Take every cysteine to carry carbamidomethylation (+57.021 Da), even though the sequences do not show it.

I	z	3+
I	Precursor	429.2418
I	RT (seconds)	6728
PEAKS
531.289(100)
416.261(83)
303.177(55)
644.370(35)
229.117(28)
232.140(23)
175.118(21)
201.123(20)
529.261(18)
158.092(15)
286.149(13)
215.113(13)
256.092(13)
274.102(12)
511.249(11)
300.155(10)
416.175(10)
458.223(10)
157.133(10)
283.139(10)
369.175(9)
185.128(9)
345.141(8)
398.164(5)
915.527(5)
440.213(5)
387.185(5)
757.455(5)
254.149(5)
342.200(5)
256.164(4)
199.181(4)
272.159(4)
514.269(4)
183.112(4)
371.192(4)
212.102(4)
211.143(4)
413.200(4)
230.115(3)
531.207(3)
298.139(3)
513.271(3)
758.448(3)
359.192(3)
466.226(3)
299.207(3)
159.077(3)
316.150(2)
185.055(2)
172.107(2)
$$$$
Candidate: AALDSALLDLAGR [99%]
Mods: none | Theoretical neutral mass: 1284.7038 Da | Precursor mass error: -0.2 ppm | Share of listed intensity explained: 86% | Backbone bonds with an ion: 10 of 12 | Source protein: Muconate cycloisomerase I (catB, Q5LM96) | Location: 107-119 | Neutral mass: 1284.704 Da | Stretches of unproven order: A1-L3
Explained peaks: 157.133 [int(AL-CO)], 158.092 [y1-NH3], 159.077 [int(SA)], 175.118 [y1], 185.128 [int(AL)], 201.123 [int(LD-CO)], 215.113 [y2-NH3], 229.117 [int(LD)], 232.140 [y2], 254.149 [int(SAL-H2O)], 256.092 [int(DSA-H2O)], 256.164 [b3], 272.159 [int(SAL)], 274.102 [int(DSA)], 286.149 [y3-NH3], 298.139 [int(LDS-H2O)], 300.155 [int(ALD)], 303.177 [y3], 316.150 [int(LDS)], 342.200 [int(LLD)], 371.192 [b4], 387.185 [int(ALDS)], 416.261 [y4], 440.213 [b5-H2O], 458.223 [b5], 511.249 [b6-H2O], 529.261 [b6], 531.289 [y5], 644.370 [y6], 757.455 [y7], 915.527 [y9]

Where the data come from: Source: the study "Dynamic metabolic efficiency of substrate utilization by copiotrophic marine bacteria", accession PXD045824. The study's record names Alteromonas macleodii and Ruegeria pomeroyi DSS-3. Experimental condition: strain: DSS-3; material: cells; medium: acetate. Proteolysis was carried out with trypsin. Source instrument: Orbitrap Fusion.